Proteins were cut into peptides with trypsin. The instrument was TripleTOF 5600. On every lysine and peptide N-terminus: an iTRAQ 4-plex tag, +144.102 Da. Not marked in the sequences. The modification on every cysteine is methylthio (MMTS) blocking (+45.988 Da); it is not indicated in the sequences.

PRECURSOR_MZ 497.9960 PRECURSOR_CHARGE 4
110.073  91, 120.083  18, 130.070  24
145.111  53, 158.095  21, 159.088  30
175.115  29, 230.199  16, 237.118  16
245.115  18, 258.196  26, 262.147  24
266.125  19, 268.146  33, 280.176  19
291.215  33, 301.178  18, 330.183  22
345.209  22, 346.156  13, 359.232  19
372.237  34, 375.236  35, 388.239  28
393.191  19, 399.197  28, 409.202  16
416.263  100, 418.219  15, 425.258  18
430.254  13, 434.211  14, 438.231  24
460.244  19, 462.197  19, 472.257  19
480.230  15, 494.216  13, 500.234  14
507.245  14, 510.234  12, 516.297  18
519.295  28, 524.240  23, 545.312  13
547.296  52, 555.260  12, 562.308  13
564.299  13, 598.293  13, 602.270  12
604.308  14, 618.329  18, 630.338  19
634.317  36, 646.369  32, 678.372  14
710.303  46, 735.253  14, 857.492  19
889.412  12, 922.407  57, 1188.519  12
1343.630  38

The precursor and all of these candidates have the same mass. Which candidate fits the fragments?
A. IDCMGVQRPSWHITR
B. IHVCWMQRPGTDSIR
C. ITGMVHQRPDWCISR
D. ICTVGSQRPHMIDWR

C, sequence ITGMVHQRPDWCISR.

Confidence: near certain
Peaks accounted for:
110.073,immonium H
145.111,tag ion
158.095,y1-NH3
230.199,a1
258.196,b1
262.147,y2
375.236,y3
416.263,b3
524.240,y4
547.296,b4
646.369,b5
710.303,y5
922.407,y7
1188.519,y9-H2O
1343.630,y10